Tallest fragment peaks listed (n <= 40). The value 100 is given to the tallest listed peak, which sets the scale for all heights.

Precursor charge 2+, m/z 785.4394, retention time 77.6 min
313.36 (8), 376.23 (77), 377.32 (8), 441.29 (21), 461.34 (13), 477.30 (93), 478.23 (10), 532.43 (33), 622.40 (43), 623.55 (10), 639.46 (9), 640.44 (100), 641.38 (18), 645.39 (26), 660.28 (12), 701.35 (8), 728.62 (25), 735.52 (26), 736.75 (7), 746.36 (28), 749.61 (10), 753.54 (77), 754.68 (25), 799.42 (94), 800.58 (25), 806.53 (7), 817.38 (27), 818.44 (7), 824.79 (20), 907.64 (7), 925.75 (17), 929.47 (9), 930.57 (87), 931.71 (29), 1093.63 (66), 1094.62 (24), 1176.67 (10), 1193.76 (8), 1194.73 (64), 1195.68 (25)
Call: [Acetyl]-AAFEALTALYTK[TMT6plex]
Assignment confidence: near certain, 99%
Modifications: acetylation on the N-terminus and a TMT 6/10/11-plex tag on K12
Elemental formula: C71[13C]4H117N14[15N]O21
Intensity explained: 90%
Bond coverage: 8 of 11
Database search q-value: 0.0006
Protein match: TOG domain-containing protein (PCAL00307_LOCUS10282, A0A7S3ZV50)
Residues: 2-13
Order not fixed by the main ion series: A1-E4
Peaks accounted for:
313.36 8 unassigned
376.23 77 y1
377.32 8 y1 iso1
441.29 21 unassigned
461.34 13 b4
477.30 93 y2
478.23 10 y2 iso1
532.43 33 b5
622.40 43 y3-H2O
623.55 10 y3-H2O iso1
639.46 9 unassigned
640.44 100 y3
641.38 18 y3 iso1
645.39 26 b6
660.28 12 unassigned
701.35 8 unassigned
728.62 25 unassigned
735.52 26 y4-H2O
736.75 7 unassigned
746.36 28 b7
749.61 10 unassigned
753.54 77 y4
754.68 25 y4 iso1
799.42 94 b8-H2O
800.58 25 b8-H2O iso1
806.53 7 y5-H2O
817.38 27 b8
818.44 7 b8 iso1
824.79 20 y5
907.64 7 y6-H2O
925.75 17 y6
929.47 9 unassigned
930.57 87 b9
931.71 29 b9 iso1
1093.63 66 b10
1094.62 24 b10 iso1
1176.67 10 b11-H2O
1193.76 8 unassigned
1194.73 64 b11
1195.68 25 b11 iso1

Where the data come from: Derived from Pelagomonas calceolata. Conditions of this sample: strain: CCMP1756; material: cells; medium: Aquil synthetic seawater; mixed conditions: iron replete, deplete and resupply at high and low light, day and night, plus pooled reference; fraction: 4. Proteolysis: trypsin. Fragmentation: CID; instrument: LTQ Orbitrap Velos. MS2 resolution: low (0.5 m/z tolerance).